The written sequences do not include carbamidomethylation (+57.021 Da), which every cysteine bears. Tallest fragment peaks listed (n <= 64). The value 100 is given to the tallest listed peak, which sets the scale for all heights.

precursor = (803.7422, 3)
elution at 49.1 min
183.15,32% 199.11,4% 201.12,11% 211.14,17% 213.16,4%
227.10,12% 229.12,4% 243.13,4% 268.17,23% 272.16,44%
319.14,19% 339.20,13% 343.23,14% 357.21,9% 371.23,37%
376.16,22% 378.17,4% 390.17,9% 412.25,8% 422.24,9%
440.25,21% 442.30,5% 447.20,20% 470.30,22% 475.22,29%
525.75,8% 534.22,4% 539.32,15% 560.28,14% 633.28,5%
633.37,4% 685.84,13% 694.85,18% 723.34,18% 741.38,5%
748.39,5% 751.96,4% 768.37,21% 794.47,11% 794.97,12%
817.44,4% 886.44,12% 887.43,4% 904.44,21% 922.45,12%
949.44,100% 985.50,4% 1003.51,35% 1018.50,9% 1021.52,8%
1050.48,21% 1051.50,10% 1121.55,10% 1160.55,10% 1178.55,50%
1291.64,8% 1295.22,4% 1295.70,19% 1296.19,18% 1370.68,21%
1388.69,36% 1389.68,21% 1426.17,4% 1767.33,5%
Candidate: TGLVVYDSSVPIGATPEYLAGHY [0.99]
Modifications: none
Chemical formula: C111H165N25O35
Calculated monoisotopic mass: 2408.1900 Da
Precursor mass error: +6.1 ppm
Bonds covered: 16 of 22
Organism: Homo sapiens
Precursor neutral mass: 2408.205 Da
Assignments: 183.15 [internal-PI-CO]; 199.11 [internal-TP]; 211.14 [internal-PI]; 213.16 [internal-LV]; 227.10 [internal-PE]; 268.17 [internal-PIG]; 272.16 [b3]; 319.14 [y2]; 339.20 [internal-PIGA]; 343.23 [a4]; 371.23 [b4]; 376.16 [y3]; 378.17 [internal-VYD]; 390.17 [internal-PEY]; 440.25 [internal-PIGAT]; 442.30 [a5]; 447.20 [y4]; 470.30 [b5]; 475.22 [y8^2+]; 525.75 [y9^2+]; 560.28 [y5]; 633.37 [b6]; 685.84 [y13-H2O^2+]; 694.85 [y13^2+]; 723.34 [y6]; 748.39 [b7]; 904.44 [b9-H2O]; 922.45 [b9]; 949.44 [y8]; 1003.51 [b10-H2O]; 1021.52 [b10]; 1050.48 [y9]; 1160.55 [y11-H2O]; 1178.55 [y11]; 1291.64 [y12]; 1370.68 [y13-H2O]; 1388.69 [y13]

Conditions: Sampled organism(s): Homo sapiens. The sample: run type: fraction series; material: cell lysate tryptic digest; method: 2D SCX-RP UHPLC-MS/MS, short gradients; fraction: SCX 5 mM salt step. Fragmentation was carried out by HCD.